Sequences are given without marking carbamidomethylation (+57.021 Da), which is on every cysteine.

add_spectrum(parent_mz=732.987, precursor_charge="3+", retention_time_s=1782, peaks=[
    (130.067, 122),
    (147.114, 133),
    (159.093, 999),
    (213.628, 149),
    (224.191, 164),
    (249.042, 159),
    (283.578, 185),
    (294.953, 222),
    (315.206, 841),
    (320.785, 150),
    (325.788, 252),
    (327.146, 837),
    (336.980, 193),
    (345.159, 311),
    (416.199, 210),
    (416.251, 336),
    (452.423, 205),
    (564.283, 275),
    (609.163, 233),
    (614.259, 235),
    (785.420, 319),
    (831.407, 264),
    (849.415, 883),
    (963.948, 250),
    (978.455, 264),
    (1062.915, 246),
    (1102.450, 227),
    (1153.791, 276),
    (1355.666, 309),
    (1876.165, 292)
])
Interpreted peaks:
- 147.114: y1+
- 159.093: Imm-W
- 315.206: y3+
- 327.146: b3-H2O+
- 345.159: b3+
- 416.199: b4+
- 416.251: y4+
- 614.259: b6-H2O+
- 785.420: y8-CH4SO+
- 831.407: y8-H2O+
- 849.415: y8+
- 978.455: y9+
Sequence: ASWASENGETDAEGTQM(+15.99)TPAK, 0.90
Modifications: oxidation on M17
Molecular formula: C89H137N25O38S
Calculated monoisotopic mass: 2195.9277 Da
Explained intensity: 59%
Precursor neutral mass: 2195.939 Da
Order taken from the database: A1-W3, S5-A12, G14-M17, P19-A20

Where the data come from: Sample source (organism): Homo sapiens. The proteins were cleaved with trypsin. These are HCD spectra.